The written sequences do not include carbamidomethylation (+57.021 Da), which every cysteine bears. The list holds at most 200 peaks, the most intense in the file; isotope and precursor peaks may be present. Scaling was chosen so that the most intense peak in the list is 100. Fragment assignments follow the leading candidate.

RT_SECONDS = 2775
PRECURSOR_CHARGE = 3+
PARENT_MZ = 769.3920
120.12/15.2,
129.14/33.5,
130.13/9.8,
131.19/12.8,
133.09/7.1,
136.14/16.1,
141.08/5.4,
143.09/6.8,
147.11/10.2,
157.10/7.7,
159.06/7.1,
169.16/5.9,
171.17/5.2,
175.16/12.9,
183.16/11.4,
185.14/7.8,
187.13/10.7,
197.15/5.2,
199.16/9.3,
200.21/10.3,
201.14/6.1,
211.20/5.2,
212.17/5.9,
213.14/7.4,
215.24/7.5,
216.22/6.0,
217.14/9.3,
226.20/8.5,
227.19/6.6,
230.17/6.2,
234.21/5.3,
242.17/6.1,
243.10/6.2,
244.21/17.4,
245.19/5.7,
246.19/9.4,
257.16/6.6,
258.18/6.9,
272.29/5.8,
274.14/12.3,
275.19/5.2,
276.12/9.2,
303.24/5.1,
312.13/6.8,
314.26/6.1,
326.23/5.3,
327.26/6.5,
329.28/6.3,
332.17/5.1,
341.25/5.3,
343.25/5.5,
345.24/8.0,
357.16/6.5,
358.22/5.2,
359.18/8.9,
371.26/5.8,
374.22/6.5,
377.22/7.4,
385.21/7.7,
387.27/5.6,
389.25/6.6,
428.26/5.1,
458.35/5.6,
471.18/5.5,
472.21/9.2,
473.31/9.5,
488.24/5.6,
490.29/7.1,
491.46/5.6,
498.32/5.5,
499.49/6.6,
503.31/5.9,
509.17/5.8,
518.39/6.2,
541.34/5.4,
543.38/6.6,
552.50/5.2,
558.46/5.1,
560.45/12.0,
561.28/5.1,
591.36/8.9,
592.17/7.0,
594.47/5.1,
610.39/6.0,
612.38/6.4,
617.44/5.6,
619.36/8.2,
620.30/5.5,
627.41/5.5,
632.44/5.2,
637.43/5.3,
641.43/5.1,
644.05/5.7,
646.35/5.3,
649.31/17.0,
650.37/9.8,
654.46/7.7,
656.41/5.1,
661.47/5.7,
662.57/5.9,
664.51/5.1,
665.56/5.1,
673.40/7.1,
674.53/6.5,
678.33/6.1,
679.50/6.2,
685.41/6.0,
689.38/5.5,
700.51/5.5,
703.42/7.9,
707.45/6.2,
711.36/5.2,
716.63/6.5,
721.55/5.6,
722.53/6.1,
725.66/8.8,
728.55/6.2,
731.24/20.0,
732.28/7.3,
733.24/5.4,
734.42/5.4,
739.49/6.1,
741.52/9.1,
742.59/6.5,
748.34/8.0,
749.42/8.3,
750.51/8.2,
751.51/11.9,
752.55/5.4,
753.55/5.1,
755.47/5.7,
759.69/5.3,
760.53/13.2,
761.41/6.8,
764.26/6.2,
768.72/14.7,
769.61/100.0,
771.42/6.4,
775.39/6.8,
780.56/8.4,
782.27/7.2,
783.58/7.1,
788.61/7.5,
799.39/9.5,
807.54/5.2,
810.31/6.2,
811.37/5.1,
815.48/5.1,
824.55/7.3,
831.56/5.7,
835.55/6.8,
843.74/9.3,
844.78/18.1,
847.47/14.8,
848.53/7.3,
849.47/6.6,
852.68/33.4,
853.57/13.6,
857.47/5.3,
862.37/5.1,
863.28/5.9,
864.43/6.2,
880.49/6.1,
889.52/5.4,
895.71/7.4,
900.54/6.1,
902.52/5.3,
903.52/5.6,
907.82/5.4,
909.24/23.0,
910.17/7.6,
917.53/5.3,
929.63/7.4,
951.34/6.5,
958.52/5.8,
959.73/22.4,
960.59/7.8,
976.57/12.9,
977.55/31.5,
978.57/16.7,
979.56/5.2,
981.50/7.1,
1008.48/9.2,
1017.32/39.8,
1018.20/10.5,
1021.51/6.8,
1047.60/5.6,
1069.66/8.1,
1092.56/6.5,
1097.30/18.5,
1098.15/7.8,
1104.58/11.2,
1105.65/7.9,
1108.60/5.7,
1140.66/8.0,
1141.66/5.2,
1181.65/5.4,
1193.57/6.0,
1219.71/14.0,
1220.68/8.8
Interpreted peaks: 175.16 -> y1 +R; 473.31 -> y4 +ALN; 560.45 -> y5 +S; 673.40 -> y6 +L; 760.53 -> y7 +S; 847.47 -> y8 +S; 976.57 -> y9 +E; 1104.58 -> y10 +K; 1219.71 -> y11 +D; 610.39 -> y11(2+); 731.24 -> y13(2+) +LK; 788.61 -> y14(2+) +D; 852.68 -> y16(2+) +GA; 909.24 -> y17(2+) +L; 959.73 -> y18(2+) +T; 1017.32 -> y19(2+) +D; 1097.30 -> y20(2+) +C; 274.14 -> b2 +LC; 389.25 -> b3 +D; 490.29 -> b4 +T; 917.53 -> b17(2+); 472.21 -> b4-H2O; 246.19 -> a2; 561.28 -> y5 iso1; 761.41 -> y7 iso1; 848.53 -> y8 iso1; 1105.65 -> y10 iso1; 1220.68 -> y11 iso1
ID: LCDTLGADLKDKESSLSALNR
Posterior probability: 99%
PTMs: only the fixed ones | Molecular formula: C95H164N28O36S | Monoisotopic mass: 2305.1584 Da | Mass error: -1.8 ppm | Intensity explained: 21% | Bonds covered: 16 of 20 | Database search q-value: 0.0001 | Neutral mass: 2305.154 Da | Stretches of unproven order: G6-A7, L9-K10, A18-N20

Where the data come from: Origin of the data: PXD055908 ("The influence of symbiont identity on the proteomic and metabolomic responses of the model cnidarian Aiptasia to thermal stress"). The sample was obtained from Exaiptasia diaphana. The study asks how the identity of the dinoflagellate symbiont (native Breviolum minutum versus non-native Symbiodinium microadriaticum or Durusdinium trenchii) shapes the host proteome and metabolome response of the anemone Aiptasia to heat stress. Inoculated anemones were kept at control temperature or ramped to 32 °C, with 5 replicate jars per symbiont and temperature, and the host fraction was analysed. The sample: material: host tissue fraction (symbionts removed). For digestion, trypsin was used. MS/MS on Orbitrap Fusion Lumos, fragmentation by HCD. The fragment scans are low resolution (about ±0.5 m/z).